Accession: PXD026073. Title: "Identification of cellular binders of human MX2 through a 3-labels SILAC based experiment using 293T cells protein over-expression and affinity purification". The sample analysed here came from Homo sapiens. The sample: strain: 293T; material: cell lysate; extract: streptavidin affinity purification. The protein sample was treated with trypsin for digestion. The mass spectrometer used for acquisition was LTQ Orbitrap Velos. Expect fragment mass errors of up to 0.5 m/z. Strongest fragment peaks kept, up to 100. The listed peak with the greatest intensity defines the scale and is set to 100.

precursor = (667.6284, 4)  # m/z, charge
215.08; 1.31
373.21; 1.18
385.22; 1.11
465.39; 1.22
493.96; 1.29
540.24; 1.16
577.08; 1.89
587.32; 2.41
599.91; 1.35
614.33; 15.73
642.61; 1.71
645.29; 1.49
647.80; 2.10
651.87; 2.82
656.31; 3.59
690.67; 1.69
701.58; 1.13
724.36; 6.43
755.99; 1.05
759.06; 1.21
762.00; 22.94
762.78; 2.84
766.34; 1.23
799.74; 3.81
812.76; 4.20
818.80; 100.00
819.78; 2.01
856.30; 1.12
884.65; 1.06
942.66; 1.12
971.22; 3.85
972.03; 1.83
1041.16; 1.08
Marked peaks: 587.32 -> y5; 971.22 -> y17^2+; 647.80 -> y17^3+; 724.36 -> y19^3+ +TK; 762.00 -> y20^3+ +L; 818.80 -> y22^3+ +GI
Match: TIGILTKPDLVDK[+57.0215]GTEDKVVDVVR
Confidence: very low
Lower-ranked matches: TIGILTKPDLVDKGTEDK[+57.0215]VVDVVR [very low]; TIGILTKPDLVDKGTED[+57.0215]KVVDVVR [very low]; TIGILTK[+57.0215]PDLVDKGTEDKVVDVVR [very low]